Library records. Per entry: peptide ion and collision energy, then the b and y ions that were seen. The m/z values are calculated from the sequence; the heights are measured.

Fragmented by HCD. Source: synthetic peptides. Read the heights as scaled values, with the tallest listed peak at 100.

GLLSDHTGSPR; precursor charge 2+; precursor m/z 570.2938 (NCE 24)
171.113 20 b2
175.119 2 y1
272.172 15 y2
284.197 18 b3
327.670 13 y6++
359.204 5 y3
371.229 8 b4
385.183 4 y7++
416.225 23 y4
428.699 54 y8++
485.241 100 y9++
486.256 5 b5
517.273 25 y5
541.783 11 y10++
623.315 17 b6
654.332 30 y6
724.362 11 b7
769.359 25 y7
781.384 4 b8
856.391 65 y8
868.416 9 b9
969.475 18 y9

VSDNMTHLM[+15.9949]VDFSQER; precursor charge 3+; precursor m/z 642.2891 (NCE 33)
175.119 32 y1
187.108 35 b2
302.135 4 b3
304.162 4 y2
416.178 2 b4
432.220 6 y3
519.252 19 y4
570.771 2 y9++
630.273 2 b11++
639.301 34 y10++
666.321 56 y5
689.825 35 y11++
755.345 13 y12++
781.348 44 y6
812.366 29 y13++
869.880 49 y14++
875.874 5 b15++
880.416 33 y7
913.396 100 y15++
1027.451 28 y8
1045.444 5 b9
1140.535 29 y9
1277.594 11 y10
1378.642 5 y11

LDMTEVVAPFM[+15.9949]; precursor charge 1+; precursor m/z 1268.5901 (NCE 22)
166.053 2 y1
313.122 2 y2
410.174 90 y3
461.206 4 b4
481.212 87 y4
580.280 20 y5
590.249 4 b5
679.348 7 y6
689.317 15 b6
788.386 25 b7
808.391 2 y7
859.423 100 b8
956.476 3 b9
1103.544 8 b10

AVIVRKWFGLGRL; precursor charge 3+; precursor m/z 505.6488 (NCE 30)
171.113 13 b2
284.197 2 b3
345.224 3 y3
427.274 4 b7++
458.309 2 y4
500.808 1 b8++
515.330 10 y5
566.841 4 y9++
616.375 40 y10++
662.398 9 y6
667.461 4 b6
672.917 100 y11++
722.451 7 y12++
848.478 2 y7

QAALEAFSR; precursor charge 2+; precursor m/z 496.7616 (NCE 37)
175.119 30 y1
200.103 21 b2
262.151 17 y2
271.140 15 b3
409.219 25 y3
480.257 100 y4
609.299 92 y5
722.383 38 y6
793.420 67 y7
864.457 16 y8

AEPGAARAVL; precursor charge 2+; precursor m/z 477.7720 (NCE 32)
132.102 3 y1
201.087 10 b2
377.732 100 y8++
458.309 1 y4
529.346 6 y5
600.383 13 y6
657.404 51 y7
754.457 43 y8

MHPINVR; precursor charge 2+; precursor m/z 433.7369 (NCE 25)
175.119 1 y1
269.107 57 b2
299.687 3 y5++
368.217 9 y6++
501.314 1 y4
598.367 100 y5
735.426 2 y6

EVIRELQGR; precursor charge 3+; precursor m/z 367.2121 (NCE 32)
175.119 30 y1
229.118 2 b2
232.140 46 y2
360.199 78 y3
370.719 19 b6++
379.717 74 y6++
436.259 100 y7++
473.283 18 y4
485.793 15 y8++
498.303 2 b4
602.326 20 y5
740.430 2 b6